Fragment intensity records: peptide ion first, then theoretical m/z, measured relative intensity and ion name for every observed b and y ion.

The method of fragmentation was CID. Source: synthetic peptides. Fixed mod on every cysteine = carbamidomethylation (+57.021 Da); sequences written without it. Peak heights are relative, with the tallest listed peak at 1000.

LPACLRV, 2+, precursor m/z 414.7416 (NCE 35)
715.392		90 y6
618.339		200 y5
547.302		60 y4
387.271		40 y3
358.200		1000 y6 2+
356.202		60 b6 2+
309.673		30 y5 2+
282.181		10 b3
274.187		10 y2
211.144		50 b2

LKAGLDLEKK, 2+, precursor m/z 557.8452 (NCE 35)
968.578		190 b9
873.504		1000 y8
840.483		260 b8
802.467		240 y7
745.445		70 y6
711.440		30 b7
632.361		90 y5
598.356		120 b6
517.334		160 y4
501.303		330 y9 2+
484.792		40 b9 2+
483.329		50 b5
437.256		50 y8 2+
404.250		20 y3
370.245		20 b4
313.223		50 b3
275.208		150 y2
242.186		180 b2

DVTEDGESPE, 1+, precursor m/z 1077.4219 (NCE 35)
962.395		20 y9
930.369		20 b9
863.326		70 y8
833.316		1000 b8
762.279		30 y7
746.284		200 b7
633.236		30 y6
617.241		10 b6
560.220		40 b5
518.209		20 y5
445.193		20 b4
332.145		10 y3

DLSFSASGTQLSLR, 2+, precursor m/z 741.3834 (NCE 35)
1307.648		158 b13
1253.648		53 y12
1194.564		211 b12
1166.616		105 y11
1107.532		316 b11
1019.548		579 y10
994.448		211 b10
932.516		579 y9
866.389		158 b9
861.479		1000 y8
774.447		631 y7
765.341		105 b8
717.425		474 y6
708.320		421 b7
683.870		105 y13 2+
627.328		684 y12 2+
621.288		316 b6
616.378		263 y5
583.812		211 y11 2+
550.251		211 b5
488.319		421 y4
466.762		53 y9 2+
387.727		53 y7 2+
375.235		526 y3
316.150		53 b3
288.203		211 y2

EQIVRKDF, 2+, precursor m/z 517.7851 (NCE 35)
869.484		30 b7
777.462		310 y6
754.457		100 b6
664.378		230 y5
626.362		40 b5
565.309		160 y4
453.264		210 y7 2+
435.246		1000 b7 2+
409.208		60 y3
389.235		60 y6 2+
377.732		40 b6 2+
371.193		30 b3
281.113		70 y2
258.108		90 b2
166.086		30 y1

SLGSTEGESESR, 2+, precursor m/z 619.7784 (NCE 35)
1064.438		30 b11
1038.433		1000 y10
981.412		180 y9
977.406		100 b10
894.380		470 y8
848.363		50 b9
793.332		510 y7
761.331		150 b8
664.290		940 y6
607.268		170 y5
576.262		160 y11 2+
575.267		240 b6
519.720		280 y10 2+
491.210		30 y9 2+
478.226		470 y4
447.694		60 y8 2+
446.225		40 b5
391.194		90 y3
345.177		80 b4
262.151		200 y2
258.145		110 b3
201.123		140 b2

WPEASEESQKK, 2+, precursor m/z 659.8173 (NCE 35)
1172.522		241 b10
1132.548		224 y10
1044.427		103 b9
1035.495		431 y9
906.453		328 y8
835.416		259 y7
829.336		190 b7
748.384		138 y6
700.294		69 b6
619.341		259 y5
586.765		155 b10 2+
571.251		69 b5
566.778		1000 y10 2+
518.251		259 y9 2+
490.298		241 y4
484.219		69 b4
453.730		52 y8 2+
418.211		34 y7 2+
413.182		190 b3
403.266		34 y3
310.174		34 y5 2+
284.139		86 b2
275.208		17 y2

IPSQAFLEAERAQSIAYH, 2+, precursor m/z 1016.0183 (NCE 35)
1875.960		1000 b17
1820.893		50 y16
1733.861		20 y15
1712.897		770 b16
1641.859		870 b15
1605.802		110 y14
1534.765		200 y13
1528.775		230 b14
1441.743		570 b13
1387.696		280 y12
1313.685		250 b12
1274.612		360 y11
1242.648		240 b11
1145.570		500 y10
1086.547		170 b10
1074.533		210 y9
959.476		600 y17 2+
957.504		80 b9
945.490		400 y8
938.484		330 b17 2+
910.950		610 y16 2+
886.467		130 b8
867.434		260 y15 2+
856.952		210 b16 2+
821.433		90 b15 2+
803.405		110 y14 2+
789.389		130 y7
767.886		60 y13 2+
764.891		150 b14 2+
757.424		90 b7
721.375		80 b13 2+
718.352		50 y6
694.352		20 y12 2+
657.346		10 b12 2+
644.340		170 b6
590.293		230 y5
573.289		20 y10 2+
537.770		20 y9 2+
503.261		130 y4
497.272		40 b5
426.235		40 b4
390.177		350 y3
319.140		190 y2

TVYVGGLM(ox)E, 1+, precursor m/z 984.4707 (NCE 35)
837.417		260 b8
784.355		1000 y7
690.382		240 b7
621.291		510 y6
577.298		40 b6
522.223		450 y5
520.277		10 b5
465.201		90 y4
463.255		10 b4
408.180		70 y3
364.187		20 b3
295.096		70 y2